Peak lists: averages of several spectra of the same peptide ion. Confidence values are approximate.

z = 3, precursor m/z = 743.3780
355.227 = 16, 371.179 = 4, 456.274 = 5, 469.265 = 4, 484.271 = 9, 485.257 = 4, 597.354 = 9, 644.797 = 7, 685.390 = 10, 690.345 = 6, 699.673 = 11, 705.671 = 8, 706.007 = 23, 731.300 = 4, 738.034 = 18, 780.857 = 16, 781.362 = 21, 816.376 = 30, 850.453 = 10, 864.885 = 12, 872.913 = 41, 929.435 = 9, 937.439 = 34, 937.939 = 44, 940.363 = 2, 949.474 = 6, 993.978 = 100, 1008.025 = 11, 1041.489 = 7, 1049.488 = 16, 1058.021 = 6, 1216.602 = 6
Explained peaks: y8 850.453, y12++ 644.797, y15++ 780.857, y16++ 816.376, y17++ 872.913, y18++ 937.439, y19++ 993.978, y20++ 1058.021, y20+++ 705.671, b3 355.227, b4 484.271, b5 597.354, b20++ 1041.489, y20-NH3++ 1049.488, a4 456.274, y15++ iso1 781.362, y18++ iso1 937.939
Call: LQLELANGTGHEDPTFSSIAK (near certain, 99%)
Modified residues: none | Explained intensity: 74% | Bond coverage: 9 of 20 | Stretches of unproven order: N7-T9, G10-D13, P14-A20

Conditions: The material is from Zea mays. Fragmentation by CID.